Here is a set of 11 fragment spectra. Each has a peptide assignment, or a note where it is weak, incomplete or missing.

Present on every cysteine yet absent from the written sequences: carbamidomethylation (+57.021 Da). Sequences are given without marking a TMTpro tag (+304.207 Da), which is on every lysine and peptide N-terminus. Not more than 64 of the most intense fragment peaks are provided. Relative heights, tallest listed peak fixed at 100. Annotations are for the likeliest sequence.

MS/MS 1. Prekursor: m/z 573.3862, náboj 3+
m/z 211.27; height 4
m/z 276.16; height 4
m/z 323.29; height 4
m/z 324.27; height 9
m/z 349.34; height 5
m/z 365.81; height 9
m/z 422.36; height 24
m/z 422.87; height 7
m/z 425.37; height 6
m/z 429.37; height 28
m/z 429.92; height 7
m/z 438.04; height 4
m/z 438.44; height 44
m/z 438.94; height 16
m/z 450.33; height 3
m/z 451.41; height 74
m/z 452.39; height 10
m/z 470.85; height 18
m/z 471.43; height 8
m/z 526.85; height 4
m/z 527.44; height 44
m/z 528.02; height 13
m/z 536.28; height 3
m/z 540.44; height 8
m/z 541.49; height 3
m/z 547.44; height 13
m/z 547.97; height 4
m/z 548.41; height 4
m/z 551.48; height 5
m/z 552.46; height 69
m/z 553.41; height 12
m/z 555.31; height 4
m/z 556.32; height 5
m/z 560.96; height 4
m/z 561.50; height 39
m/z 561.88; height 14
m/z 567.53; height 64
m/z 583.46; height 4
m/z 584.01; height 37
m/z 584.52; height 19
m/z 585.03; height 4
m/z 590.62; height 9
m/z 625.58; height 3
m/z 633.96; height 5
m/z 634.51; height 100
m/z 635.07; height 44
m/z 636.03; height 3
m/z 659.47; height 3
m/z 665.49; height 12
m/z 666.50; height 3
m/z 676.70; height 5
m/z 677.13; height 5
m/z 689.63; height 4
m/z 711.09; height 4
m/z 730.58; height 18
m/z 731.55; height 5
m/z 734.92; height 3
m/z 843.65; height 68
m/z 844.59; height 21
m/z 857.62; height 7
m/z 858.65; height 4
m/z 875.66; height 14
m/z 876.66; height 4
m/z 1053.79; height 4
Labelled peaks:
y1: 451.41
y2: 552.46
y3: 665.49
y5: 875.66
y5^2: 438.44
b4: 659.47
b5: 730.58
b5^2: 365.81
b6: 843.65
b6^2: 422.36
b7^2: 470.85
b8: 1053.79
b8^2: 527.44
b9^2: 584.01
b10^2: 634.51
y5-H2O: 857.62
y5-H2O^2: 429.37
precursor-H2O^3: 567.53
y1 isotope: 452.39
y2 isotope: 553.41
y3 isotope: 666.50
b5 isotope: 731.55
b6 isotope: 844.59
y5 isotope: 876.66
Suggested sequence: LLGAALPLLTK
Posterior probability: 0.85

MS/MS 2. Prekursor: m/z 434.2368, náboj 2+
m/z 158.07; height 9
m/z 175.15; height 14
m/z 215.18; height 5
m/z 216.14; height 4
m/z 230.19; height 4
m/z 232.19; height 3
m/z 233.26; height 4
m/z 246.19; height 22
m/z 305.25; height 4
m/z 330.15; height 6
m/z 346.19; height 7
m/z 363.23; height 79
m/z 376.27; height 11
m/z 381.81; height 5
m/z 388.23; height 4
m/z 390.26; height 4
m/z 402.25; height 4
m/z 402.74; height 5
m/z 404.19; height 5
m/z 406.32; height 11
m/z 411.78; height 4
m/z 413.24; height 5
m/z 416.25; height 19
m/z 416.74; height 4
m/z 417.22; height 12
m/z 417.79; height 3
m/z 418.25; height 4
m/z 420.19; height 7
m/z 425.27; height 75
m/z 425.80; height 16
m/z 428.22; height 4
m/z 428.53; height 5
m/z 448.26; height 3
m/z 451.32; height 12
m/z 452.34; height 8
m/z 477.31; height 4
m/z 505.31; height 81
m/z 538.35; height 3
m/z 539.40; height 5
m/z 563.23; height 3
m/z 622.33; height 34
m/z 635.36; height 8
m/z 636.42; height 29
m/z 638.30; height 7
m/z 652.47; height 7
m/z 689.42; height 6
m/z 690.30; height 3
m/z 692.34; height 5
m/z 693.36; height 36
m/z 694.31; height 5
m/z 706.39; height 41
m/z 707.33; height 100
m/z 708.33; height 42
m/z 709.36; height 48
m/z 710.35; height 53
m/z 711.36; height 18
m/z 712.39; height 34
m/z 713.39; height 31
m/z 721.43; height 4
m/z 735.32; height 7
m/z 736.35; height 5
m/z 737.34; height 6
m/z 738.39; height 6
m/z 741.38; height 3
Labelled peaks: none made
Suggested sequence: not identified

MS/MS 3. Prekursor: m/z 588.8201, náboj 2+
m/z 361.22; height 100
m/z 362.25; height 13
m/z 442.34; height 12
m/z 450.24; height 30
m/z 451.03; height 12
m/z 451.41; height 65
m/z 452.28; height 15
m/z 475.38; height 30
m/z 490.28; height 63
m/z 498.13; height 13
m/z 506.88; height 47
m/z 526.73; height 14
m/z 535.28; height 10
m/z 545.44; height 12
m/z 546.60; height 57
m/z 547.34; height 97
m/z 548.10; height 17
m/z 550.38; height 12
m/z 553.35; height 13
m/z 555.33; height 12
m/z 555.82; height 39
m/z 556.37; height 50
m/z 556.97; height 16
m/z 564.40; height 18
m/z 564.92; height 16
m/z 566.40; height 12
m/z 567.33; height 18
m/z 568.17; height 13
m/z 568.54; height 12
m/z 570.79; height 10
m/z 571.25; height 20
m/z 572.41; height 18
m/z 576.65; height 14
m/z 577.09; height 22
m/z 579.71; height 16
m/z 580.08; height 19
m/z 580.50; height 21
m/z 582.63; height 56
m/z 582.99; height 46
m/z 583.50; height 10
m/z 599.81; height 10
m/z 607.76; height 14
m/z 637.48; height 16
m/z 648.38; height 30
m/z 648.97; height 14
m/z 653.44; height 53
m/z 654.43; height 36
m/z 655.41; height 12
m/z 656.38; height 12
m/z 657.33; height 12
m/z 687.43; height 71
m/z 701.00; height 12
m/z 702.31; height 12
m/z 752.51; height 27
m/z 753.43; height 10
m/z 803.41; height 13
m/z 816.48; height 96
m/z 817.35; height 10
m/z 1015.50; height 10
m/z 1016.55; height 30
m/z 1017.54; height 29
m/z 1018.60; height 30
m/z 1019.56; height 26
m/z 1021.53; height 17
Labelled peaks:
y2: 361.22
y3: 490.28
y5: 702.31
b1: 362.25
b2: 475.38
b3: 572.41
b4: 687.43
b5: 816.48
precursor-H2O^2: 580.08
b5 isotope: 817.35
Suggested sequence: GIPDEWR
Posterior probability: 0.60

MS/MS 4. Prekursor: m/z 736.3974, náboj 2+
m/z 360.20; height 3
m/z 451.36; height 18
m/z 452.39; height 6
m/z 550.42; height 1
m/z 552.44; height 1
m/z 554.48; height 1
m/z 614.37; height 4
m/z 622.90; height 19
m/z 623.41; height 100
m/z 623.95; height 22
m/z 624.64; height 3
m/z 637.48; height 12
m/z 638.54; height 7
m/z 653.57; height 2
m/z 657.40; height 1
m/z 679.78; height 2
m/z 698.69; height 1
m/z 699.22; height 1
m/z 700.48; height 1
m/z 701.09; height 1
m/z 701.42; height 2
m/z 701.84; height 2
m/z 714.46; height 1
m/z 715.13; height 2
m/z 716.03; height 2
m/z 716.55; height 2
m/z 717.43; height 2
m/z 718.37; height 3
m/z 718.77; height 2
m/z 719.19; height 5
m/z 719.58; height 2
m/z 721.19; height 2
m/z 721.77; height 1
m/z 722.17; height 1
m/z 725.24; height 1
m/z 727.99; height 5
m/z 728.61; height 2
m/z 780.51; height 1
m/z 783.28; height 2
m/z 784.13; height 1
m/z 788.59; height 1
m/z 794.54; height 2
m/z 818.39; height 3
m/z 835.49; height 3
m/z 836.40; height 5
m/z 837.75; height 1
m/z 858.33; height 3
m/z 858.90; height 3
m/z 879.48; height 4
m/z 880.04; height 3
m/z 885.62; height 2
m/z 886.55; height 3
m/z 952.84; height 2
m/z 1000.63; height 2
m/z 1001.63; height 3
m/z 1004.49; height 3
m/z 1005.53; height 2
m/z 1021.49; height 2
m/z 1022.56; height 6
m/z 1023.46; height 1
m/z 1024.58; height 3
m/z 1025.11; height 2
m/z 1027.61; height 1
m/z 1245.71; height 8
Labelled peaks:
y1: 451.36
b7-NH3: 1004.49
y1 isotope: 452.39
b7-NH3 isotope: 1005.53
Suggested sequence: NESSPDSK
Posterior probability: 0.25

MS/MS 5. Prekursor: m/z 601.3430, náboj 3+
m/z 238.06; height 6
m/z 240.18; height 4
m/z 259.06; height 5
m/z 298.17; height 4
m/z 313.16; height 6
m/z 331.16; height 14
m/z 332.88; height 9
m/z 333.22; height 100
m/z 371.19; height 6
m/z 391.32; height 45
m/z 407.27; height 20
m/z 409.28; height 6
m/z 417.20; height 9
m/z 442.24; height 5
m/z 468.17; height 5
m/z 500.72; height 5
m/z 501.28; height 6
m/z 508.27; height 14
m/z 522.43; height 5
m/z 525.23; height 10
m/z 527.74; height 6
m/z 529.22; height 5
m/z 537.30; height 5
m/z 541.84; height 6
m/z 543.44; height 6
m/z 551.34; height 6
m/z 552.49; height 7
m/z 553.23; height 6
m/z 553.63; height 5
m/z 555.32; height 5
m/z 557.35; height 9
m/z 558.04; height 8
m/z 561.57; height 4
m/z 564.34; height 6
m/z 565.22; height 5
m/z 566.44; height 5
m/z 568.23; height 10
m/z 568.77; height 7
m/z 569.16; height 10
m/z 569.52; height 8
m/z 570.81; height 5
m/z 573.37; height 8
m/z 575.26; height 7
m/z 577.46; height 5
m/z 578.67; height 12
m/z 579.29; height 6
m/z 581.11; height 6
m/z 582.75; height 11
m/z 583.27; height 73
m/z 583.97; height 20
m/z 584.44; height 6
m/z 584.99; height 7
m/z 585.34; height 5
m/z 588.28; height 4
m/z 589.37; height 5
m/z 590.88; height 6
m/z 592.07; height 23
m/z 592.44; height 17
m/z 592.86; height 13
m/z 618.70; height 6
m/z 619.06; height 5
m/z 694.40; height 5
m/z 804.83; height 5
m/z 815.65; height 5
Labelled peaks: none made
Suggested sequence: not identified

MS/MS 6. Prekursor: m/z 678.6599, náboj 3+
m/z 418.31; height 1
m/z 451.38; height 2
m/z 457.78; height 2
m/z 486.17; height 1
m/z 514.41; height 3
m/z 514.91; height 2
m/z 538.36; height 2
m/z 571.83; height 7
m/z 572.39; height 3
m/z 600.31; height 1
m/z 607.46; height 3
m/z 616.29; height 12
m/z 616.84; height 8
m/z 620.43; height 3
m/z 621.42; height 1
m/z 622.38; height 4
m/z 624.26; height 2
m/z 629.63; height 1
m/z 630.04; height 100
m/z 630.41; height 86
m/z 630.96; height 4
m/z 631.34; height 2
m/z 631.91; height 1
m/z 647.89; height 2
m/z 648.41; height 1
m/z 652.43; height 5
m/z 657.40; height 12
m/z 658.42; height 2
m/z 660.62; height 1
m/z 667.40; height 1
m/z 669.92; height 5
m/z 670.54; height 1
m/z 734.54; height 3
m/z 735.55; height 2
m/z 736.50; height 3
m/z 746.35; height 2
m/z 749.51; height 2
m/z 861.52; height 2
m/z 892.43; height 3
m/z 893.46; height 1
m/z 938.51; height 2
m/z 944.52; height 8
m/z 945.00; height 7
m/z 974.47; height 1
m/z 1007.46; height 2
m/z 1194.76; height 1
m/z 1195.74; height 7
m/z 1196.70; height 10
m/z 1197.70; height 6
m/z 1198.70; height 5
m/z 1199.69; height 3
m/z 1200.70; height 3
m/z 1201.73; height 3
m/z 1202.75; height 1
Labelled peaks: none made
Suggested sequence: not identified

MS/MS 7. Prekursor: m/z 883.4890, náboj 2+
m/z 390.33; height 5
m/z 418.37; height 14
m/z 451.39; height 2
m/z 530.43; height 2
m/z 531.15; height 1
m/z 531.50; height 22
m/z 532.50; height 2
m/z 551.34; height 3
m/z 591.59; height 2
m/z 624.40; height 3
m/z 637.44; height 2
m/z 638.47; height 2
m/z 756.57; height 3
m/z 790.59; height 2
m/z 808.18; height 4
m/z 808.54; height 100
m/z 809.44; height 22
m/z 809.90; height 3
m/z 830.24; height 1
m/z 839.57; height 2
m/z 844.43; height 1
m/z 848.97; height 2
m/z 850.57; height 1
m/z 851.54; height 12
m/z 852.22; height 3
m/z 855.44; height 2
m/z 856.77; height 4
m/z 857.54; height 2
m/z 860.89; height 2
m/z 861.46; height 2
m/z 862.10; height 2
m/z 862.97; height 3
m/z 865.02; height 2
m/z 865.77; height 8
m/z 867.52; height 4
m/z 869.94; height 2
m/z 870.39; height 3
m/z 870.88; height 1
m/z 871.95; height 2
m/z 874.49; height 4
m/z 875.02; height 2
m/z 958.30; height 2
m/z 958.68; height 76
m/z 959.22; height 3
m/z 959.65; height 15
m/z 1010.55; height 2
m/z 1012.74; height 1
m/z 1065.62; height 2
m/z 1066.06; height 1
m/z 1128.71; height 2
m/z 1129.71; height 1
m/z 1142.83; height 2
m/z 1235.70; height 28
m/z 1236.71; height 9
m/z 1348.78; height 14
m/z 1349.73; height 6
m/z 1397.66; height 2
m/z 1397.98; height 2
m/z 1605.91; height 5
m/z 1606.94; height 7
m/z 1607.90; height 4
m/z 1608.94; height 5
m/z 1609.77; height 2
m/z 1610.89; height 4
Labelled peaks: none made
Suggested sequence: not identified

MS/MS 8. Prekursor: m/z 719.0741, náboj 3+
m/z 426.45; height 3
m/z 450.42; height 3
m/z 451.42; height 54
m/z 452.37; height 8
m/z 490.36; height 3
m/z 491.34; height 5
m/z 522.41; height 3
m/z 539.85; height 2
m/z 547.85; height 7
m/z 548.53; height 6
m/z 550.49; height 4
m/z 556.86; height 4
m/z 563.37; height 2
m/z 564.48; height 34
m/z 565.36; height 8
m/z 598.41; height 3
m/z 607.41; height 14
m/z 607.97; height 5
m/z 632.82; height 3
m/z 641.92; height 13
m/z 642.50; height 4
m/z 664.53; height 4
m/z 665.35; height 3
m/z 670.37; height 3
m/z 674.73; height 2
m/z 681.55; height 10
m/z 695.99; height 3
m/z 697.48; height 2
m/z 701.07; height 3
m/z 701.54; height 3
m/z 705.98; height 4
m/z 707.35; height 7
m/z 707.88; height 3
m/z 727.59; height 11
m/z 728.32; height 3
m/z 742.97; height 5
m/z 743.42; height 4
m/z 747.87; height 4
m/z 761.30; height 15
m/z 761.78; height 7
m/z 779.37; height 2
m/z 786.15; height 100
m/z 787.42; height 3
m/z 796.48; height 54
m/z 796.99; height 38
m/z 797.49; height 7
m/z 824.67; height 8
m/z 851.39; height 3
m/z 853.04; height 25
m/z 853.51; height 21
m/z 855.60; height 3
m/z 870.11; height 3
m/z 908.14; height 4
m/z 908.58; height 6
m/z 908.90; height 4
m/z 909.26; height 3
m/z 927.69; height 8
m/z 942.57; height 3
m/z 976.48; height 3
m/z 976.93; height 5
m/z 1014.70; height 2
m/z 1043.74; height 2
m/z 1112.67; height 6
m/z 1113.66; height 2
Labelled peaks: none made
Suggested sequence: unassigned

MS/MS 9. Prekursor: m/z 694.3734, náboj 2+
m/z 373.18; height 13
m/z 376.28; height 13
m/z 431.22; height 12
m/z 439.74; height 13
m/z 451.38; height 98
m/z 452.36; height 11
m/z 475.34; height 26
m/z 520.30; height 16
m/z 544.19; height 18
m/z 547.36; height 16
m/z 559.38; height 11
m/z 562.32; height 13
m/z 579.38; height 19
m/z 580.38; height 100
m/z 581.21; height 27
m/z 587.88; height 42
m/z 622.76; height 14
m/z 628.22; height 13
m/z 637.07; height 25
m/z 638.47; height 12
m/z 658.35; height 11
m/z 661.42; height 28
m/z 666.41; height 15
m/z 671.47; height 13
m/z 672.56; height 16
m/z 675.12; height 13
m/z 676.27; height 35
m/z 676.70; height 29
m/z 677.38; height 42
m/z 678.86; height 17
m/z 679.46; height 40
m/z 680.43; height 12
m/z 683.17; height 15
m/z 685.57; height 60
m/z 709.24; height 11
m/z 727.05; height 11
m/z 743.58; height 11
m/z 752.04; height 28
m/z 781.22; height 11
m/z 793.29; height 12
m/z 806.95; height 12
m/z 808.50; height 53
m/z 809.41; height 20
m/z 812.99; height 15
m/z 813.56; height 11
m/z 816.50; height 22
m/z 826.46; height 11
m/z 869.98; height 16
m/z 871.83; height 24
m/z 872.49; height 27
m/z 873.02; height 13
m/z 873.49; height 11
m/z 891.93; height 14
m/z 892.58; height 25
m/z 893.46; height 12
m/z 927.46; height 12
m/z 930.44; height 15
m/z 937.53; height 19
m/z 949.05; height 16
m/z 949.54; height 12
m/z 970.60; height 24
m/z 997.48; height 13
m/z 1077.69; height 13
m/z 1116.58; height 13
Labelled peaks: none made
Suggested sequence: unassigned

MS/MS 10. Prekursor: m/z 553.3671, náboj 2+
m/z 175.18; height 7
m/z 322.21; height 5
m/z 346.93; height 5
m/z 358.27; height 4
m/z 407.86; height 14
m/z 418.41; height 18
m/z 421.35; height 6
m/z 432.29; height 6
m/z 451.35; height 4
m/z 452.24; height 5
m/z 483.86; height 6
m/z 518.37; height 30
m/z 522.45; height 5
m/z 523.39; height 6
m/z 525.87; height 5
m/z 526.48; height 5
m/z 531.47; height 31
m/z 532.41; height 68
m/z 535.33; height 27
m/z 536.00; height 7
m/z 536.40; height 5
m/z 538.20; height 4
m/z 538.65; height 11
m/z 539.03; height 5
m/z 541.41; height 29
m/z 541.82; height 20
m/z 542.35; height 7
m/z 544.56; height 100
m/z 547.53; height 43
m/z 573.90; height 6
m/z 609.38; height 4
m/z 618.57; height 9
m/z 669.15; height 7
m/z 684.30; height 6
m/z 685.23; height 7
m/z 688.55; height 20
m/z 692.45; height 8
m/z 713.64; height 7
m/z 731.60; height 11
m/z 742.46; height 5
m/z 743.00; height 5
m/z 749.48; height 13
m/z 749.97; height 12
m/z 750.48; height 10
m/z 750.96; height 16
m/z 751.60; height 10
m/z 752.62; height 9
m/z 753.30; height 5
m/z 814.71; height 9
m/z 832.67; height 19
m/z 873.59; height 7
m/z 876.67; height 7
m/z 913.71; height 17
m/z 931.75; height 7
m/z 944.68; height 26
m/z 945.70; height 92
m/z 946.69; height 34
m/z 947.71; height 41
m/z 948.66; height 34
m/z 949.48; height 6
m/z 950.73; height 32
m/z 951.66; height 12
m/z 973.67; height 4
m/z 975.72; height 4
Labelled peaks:
y1: 175.18
y6: 688.55
b1: 418.41
b2: 531.47
b3: 618.57
b4: 731.60
b5: 832.67
b6: 931.75
y3-NH3: 358.27
b4-H2O: 713.64
b5-H2O: 814.71
b6-H2O: 913.71
precursor-H2O^2: 544.56
Suggested sequence: LLSITVR
Posterior probability: 0.85

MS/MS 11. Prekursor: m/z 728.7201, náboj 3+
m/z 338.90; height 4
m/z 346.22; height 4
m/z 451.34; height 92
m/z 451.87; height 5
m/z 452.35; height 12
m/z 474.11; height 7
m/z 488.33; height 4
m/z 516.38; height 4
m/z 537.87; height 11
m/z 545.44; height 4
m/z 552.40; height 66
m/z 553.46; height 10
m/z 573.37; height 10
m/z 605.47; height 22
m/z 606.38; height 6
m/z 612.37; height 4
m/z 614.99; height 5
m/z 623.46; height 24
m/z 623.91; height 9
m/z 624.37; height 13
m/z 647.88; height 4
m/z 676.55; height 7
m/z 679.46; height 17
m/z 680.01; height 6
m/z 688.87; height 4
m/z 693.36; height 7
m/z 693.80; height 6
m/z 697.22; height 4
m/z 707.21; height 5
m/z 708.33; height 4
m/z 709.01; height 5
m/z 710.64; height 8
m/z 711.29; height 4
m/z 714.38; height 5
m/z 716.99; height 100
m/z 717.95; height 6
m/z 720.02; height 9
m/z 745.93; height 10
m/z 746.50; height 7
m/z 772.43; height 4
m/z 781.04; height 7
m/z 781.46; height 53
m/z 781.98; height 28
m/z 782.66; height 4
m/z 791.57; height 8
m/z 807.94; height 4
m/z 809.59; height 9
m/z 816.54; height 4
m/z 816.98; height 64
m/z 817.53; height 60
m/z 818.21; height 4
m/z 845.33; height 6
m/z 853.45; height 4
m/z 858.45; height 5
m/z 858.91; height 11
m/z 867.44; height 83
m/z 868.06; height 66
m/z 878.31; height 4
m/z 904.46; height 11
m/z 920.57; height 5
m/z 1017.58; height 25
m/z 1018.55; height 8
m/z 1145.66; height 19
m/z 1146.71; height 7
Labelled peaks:
y1: 451.34
y3: 676.55
y4: 791.57
y8^2: 612.37
b7: 1145.66
b7^2: 573.37
b8^2: 623.91
b12^2: 867.44
y5-H2O: 920.57
b10-H2O^2: 745.93
b7 isotope: 1146.71
Suggested sequence: YNYSEALTFDPQK
Posterior probability: 0.45

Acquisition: Species sampled: Homo sapiens. Experimental condition: material: cultured cells; extract: OOPS interface (RNA-bound proteins); mixed conditions: mesothelioma patient-derived cell lines 7T, 8T, 13T and healthy primary control cells. The proteins were cleaved with trypsin. The mass spectrometer used was Orbitrap Fusion Lumos, with CID as the fragmentation method. The fragment scans are low resolution (about ±0.5 m/z).